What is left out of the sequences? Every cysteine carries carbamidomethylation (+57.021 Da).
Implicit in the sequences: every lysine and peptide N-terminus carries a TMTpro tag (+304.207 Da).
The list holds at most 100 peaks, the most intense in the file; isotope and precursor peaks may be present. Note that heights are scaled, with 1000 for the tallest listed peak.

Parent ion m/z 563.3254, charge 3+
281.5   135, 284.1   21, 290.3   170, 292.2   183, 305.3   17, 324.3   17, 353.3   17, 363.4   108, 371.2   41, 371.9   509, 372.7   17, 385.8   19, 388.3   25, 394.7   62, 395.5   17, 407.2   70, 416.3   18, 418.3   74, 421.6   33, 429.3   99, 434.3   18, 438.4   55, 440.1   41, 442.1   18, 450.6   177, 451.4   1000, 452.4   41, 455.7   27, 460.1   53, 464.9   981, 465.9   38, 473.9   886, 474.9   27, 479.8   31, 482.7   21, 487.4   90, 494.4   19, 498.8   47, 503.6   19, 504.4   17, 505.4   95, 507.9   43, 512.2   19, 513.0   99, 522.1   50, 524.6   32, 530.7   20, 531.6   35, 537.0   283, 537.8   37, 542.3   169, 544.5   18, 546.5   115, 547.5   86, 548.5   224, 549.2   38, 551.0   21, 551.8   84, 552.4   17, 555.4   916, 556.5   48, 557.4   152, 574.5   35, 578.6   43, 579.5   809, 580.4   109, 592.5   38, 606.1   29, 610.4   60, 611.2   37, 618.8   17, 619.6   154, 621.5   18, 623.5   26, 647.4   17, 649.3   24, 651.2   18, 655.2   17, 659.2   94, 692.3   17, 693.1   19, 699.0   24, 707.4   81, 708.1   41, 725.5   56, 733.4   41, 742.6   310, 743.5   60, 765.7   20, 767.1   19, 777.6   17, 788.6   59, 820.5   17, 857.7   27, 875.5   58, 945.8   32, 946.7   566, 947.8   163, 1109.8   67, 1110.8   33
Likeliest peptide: LSPGESAYQK
Probability correct: 0.99
Also possible: none
Mass error: +6.3 ppm
Protein's organism: Homo sapiens
Measured neutral mass: 1686.954 Da
Residues whose order the peaks leave open: P3-E5
Fragment ions:
- 451.4: y1 +K
- 579.5: y2 +Q
- 290.3: y2^2
- 742.6: y3 +Y
- 371.9: y3^2
- 592.5: y8^2
- 418.3: b1 +L
- 505.4: b2 +S
- 788.6: b5 +PGE
- 875.5: b6 +S
- 438.4: b6^2
- 946.7: b7 +A
- 473.9: b7^2
- 555.4: b8^2 +Y
- 619.6: b9^2 +Q
- 487.4: b2-18
- 429.3: b6-18^2
- 464.9: b7-18^2
- 546.5: b8-18^2
- 574.5: a3
- 557.4: parent-18^3
- 452.4: y1+i
- 580.4: y2+i
- 743.5: y3+i
- 947.8: b7+i

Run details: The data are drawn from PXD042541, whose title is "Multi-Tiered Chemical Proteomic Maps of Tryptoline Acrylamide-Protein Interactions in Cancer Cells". Sample from Homo sapiens. The sample: strain: Ramos; material: cells. The proteins were cleaved with trypsin. Precursor fragmentation: CID. Fragment m/z values are accurate only to about 0.5.